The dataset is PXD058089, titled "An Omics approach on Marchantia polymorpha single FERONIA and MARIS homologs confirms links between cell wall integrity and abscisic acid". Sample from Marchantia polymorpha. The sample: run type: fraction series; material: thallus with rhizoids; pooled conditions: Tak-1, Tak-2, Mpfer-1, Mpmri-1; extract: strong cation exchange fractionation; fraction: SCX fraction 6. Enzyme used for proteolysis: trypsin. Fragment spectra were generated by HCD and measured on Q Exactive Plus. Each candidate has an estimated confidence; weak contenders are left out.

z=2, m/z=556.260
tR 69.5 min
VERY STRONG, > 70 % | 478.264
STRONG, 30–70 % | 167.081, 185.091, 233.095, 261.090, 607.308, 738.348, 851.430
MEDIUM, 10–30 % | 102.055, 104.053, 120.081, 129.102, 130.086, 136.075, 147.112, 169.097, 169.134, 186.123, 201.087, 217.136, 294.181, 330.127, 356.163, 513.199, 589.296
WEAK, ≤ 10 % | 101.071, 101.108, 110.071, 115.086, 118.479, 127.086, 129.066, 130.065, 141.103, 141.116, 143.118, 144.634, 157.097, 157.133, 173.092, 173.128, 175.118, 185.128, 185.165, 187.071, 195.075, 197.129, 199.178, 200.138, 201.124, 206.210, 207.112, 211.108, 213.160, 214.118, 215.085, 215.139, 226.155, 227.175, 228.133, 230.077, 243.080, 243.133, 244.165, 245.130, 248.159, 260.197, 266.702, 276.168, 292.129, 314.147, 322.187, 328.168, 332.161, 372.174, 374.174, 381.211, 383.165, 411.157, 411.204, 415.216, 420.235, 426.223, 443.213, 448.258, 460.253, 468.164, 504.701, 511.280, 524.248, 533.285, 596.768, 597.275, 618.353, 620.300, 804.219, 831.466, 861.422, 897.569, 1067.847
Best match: EMIMEPSFK (prob. 99%)
Modified residues: none
Formula: C49H78N10O15S2
Calculated monoisotopic mass: 1110.5090 Da
Share of listed intensity explained: 62%
Cleavages seen: 7 of 8
Peak identities:
ion	m/z
imm(K)	101.108
a1	102.055
imm(M)	104.053
imm(F)	120.081
y1-H2O	129.102
y1-NH3	130.086
y1	147.112
int(PS-CO)	157.097
int(PS-H2O)	167.081
int(PS)	185.091
int(MI-CO)	217.136
a2	233.095
b2-H2O	243.080
int(MI)	245.130
b2	261.090
y2-H2O	276.168
y2	294.181
int(PSF-H2O)	314.147
int(PSF)	332.161
b3-H2O	356.163
b3	374.174
y3	381.211
y7++	426.223
y4-H2O	460.253
y4	478.264
y5-H2O	589.296
y5	607.308
y6	738.348
y7	851.430